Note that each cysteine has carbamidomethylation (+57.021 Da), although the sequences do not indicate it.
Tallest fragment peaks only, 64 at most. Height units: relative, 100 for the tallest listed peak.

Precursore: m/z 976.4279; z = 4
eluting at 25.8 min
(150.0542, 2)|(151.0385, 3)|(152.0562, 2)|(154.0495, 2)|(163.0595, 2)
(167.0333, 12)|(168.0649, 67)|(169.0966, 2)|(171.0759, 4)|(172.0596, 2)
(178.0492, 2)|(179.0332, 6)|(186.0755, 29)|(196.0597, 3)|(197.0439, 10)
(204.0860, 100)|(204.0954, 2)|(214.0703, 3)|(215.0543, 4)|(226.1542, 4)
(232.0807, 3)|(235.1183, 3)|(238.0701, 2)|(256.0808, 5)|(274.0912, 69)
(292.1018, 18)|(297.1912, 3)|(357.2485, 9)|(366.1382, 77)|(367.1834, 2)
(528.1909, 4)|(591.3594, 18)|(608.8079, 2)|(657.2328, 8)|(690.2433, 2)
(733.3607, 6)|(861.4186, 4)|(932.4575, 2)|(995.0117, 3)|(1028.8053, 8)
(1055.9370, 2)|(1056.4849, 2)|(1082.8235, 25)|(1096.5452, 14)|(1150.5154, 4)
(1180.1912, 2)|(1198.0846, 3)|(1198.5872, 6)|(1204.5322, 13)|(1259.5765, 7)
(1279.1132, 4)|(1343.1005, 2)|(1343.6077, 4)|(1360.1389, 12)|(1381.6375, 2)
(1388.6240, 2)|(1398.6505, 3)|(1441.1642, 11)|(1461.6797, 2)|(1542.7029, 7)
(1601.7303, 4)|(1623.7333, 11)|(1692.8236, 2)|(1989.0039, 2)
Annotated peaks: 357.2485 (y3) | 591.3594 (y5) | 1692.8236 (y15) | 169.0966 (b2) | 297.1912 (b3) | 1398.6505 (b13) | 1381.6375 (b13-17) | 168.0649 (ox HexNAc-2H2O) | 186.0755 (ox HexNAc-H2O) | 204.0860 (ox HexNAc) | 274.0912 (ox NeuAc-H2O) | 292.1018 (ox NeuAc) | 366.1382 (ox HexHexNAc) | 528.1909 (ox Hex2HexNAc) | 657.2328 (ox HexHexNAcNeuAc) | 995.0117 (Y0(2+)) | 1096.5452 (Y1(2+)) | 1198.0846 (Y2(2+)) | 1279.1132 (Y3(2+)) | 1360.1389 (Y4(2+)) | 1441.1642 (Y5(2+)) | 1989.0039 (Y0) | 226.1542 (int PK) | 235.1183 (int PH) | 1198.5872 (Y2(2+)+i)
Proposed peptide: APKPVEMVEN(HexNAc4Hex5NeuAc1)STDPHPIK
Est. probability: 90%
Close rivals: none close
Modifications: an N-glycan of composition HexNAc4Hex5NeuAc1 on N10
Elemental formula: C160H260N28O81S
Mass error: +0.4 ppm
Explained intensity: 73%
Bonds covered: 4 of 17
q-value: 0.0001

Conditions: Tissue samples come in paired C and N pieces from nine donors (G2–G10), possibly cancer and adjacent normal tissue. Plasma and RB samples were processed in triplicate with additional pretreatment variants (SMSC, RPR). enzyme=trypsin. Method used for fragmentation: HCD.